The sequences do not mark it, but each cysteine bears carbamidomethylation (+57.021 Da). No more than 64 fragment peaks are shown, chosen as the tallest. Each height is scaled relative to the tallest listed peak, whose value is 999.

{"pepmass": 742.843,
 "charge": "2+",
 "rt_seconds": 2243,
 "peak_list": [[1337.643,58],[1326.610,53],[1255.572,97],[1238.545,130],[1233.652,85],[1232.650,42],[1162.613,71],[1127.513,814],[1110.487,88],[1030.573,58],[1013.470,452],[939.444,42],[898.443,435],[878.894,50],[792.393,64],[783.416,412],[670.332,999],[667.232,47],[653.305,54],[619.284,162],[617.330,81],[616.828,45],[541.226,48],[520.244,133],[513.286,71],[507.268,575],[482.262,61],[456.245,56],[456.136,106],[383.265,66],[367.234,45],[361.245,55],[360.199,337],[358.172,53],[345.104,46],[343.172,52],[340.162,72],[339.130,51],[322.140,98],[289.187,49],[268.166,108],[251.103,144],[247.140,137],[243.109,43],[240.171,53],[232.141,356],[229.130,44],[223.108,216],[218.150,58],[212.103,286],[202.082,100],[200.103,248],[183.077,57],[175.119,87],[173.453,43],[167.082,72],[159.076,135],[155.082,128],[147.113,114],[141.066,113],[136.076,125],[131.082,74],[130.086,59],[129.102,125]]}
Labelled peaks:
mz,ion
175.119,y1 +R
232.141,y2 +G
360.199,y3 +Q
507.268,y4 +F
670.332,y5 +Y
783.416,y6 +I
898.443,y7 +D
1013.470,y8 +D
1127.513,y9 +N
1255.572,y10 +Q
1326.610,y11 +A
159.076,b2 +GT
358.172,b4 +AQ
343.172,y3-NH3
653.305,y5-NH3
1110.487,y9-NH3
1238.545,y10-NH3
619.284,y10-H2O++
141.066,b2-H2O
212.103,b3-H2O
340.162,b4-H2O
131.082,a2
200.103,int(AQ)
243.109,int(QN)
345.104,int(NDD)
136.076,Imm-Y
Putative peptide: GTAQNDDIYFQGR
Confidence in the match: almost certain
Also possible: -
Formula: C63H93N19O23
Explained intensity: 68%
Measured neutral mass: 1483.671 Da
Order taken from the database: G1-T2

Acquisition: Organisms in this study: Sulfurospirillum multivorans and Sulfurospirillum cavolei NBRC 109482. Sample conditions: material: cells; extract: crude extract, short SDS gel cleanup. Proteolytic enzyme: trypsin. Spectra from Orbitrap Fusion, fragmentation method HCD.